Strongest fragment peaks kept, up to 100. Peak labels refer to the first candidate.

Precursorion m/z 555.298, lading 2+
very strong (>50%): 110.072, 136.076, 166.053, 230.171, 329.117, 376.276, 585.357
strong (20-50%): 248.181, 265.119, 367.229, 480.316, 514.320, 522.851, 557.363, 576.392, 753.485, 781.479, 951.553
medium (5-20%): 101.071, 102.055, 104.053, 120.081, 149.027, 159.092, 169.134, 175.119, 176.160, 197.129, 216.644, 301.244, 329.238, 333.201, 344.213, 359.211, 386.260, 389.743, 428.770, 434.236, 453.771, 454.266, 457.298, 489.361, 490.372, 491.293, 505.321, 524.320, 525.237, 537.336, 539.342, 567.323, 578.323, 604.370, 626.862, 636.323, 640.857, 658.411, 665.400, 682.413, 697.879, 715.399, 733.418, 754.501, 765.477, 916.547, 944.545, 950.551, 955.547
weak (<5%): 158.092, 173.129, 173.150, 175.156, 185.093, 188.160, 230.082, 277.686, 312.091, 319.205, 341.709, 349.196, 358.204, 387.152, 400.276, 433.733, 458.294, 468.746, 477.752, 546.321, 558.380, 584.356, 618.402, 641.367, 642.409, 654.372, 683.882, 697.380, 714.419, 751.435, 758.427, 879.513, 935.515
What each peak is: b5 (585.357); y1 (166.053); whole tag (230.171); Imm-Y (136.076); y2 (329.117); b7 (781.479); b4 (514.320); a7 (753.485); a5 (557.363); y2-CH4SO (265.119); b6 (682.413); b3 (457.298); b1 (329.238); a1 (301.244); Imm-M (104.053); y4 (525.237); y1-CH4SO (102.055); b2 (386.260); a8 (916.547); b8 (944.545)
Potential peptides:
1. [+229.1629]-VGAGAPVYM[+15.9949] [99%]
Mods: a TMT 6/10/11-plex tag on the N-terminus and oxidation on M9; Chemical formula: C47[13C]4H81N10[15N]O14S; Monoisotopic mass: 1108.5790 Da; Share of listed intensity explained: 46%; Cleavages seen: 8 of 8; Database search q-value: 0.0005; Neutral mass: 1108.581 Da; Peptide ends: one end was not made by the enzyme; Stretches of unproven order: none

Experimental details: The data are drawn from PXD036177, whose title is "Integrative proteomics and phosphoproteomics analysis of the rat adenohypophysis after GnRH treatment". Sample species: Rattus norvegicus. Experimental condition: material: adenohypophysis; multiplexed conditions: negative control and GnRH (gonadorelin) treated. The digesting enzyme was trypsin. Spectra from Q Exactive HF, fragmentation method HCD.